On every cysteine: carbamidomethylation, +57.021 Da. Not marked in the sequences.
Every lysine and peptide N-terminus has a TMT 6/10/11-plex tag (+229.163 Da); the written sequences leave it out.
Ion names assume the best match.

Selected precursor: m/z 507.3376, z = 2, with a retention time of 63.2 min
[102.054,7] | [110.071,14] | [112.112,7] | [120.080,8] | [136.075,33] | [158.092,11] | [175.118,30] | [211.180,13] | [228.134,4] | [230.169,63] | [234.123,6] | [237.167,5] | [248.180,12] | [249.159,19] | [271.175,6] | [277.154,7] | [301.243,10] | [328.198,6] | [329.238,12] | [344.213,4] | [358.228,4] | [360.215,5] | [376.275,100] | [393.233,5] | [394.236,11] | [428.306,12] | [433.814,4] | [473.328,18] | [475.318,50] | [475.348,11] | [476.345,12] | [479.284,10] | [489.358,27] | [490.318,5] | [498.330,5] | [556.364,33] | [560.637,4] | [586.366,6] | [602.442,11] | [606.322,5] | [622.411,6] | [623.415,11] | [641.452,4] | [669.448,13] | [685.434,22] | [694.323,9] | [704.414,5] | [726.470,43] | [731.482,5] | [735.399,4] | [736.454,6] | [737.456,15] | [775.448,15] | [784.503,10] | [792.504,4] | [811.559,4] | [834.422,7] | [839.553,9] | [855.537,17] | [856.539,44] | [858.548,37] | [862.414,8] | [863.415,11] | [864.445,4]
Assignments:
m/z 175.118: y1 +R
m/z 586.366: y5
m/z 685.434: y6 +V
m/z 329.238: b1 +V
m/z 428.306: b2 +V
m/z 556.364: b3 +Q
m/z 669.448: b4 +I
m/z 726.470: b5 +G
m/z 839.553: b6 +I
m/z 158.092: y1-NH3
m/z 271.175: y2-NH3
m/z 328.198: y3-NH3
m/z 301.243: a1
m/z 641.452: a4
m/z 811.559: a6
m/z 498.330: precursor-H2O^2
m/z 230.169: whole tag
ID: VVQIGIR (0.99)
Formula: C43[13C]4H85N12[15N]O11
Theoretical neutral mass: 1012.6596 Da
Matched intensity: 31%
Backbone bonds with an ion: 6 of 6
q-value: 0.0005
From protein: Agmatinase (AGMAT, A0ABI7ZF12)
Protein's organism: Felis catus
Residues the ladder does not order: none

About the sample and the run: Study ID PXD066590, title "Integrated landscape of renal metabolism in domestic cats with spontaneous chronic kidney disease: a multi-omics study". The biological material was derived from Felis catus. Conditions of this sample: material: kidney cortex. The proteins underwent trypsin digestion. Source instrument: Orbitrap Fusion Lumos.